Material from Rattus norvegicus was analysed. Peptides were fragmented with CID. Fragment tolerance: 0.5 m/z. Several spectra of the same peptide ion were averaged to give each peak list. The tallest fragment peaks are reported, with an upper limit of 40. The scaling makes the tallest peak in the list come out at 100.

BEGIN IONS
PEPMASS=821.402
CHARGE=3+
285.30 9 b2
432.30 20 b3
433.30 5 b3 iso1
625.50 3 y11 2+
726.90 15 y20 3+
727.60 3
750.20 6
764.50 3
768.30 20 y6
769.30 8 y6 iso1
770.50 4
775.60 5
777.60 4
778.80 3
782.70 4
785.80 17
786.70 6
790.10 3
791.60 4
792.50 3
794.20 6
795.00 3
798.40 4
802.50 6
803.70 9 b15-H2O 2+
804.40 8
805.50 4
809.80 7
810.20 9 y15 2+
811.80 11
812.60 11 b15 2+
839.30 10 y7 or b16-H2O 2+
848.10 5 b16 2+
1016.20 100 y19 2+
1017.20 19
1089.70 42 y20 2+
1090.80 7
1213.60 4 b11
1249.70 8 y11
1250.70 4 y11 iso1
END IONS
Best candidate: FHFPGPC[Carbamidomethyl]GVTLPEALAPHETER
Match probability: 0.90
PTMs: carbamidomethylation on C7
Molecular formula: C111H164N30O32S
Calculated mass: 2461.1849 Da
Matched intensity: 66%
Bond coverage: 6 of 21
Residues the ladder does not order: F1-H2, P4-C7, G8-L11, P12-L15, P17-R22